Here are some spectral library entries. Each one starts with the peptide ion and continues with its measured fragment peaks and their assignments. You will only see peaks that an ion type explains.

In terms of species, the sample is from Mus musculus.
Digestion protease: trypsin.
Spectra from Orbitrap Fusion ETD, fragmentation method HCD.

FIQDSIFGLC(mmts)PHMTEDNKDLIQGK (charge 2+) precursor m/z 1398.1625
204.134|26 "y2+";
233.165|61 "a2+";
244.093|31 "internal-QD";
261.160|32 "b2+";
313.114|32 "internal-QDS-H2O";
314.183|60 "y3-H2O+";
315.167|65 "y3-NH3+";
331.126|35 "internal-QDS";
332.193|95 "y3+";
389.219|36 "b3+";
445.279|65 "y4+";
504.247|39 "b4+";
558.363|59 "y5+";
573.269|58 "b5-H2O+";
591.279|71 "b5+";
673.388|47 "y6+";
686.355|37 "b6-H2O+";
915.529|78 "y8+";
1030.552|24 "y9+";
1391.687|26 "y12+";
1392.693|30 "y12+ iso1";
1625.797|60 "y14+";
1626.805|100 "y14+ iso1"
Assignment confidence: 99%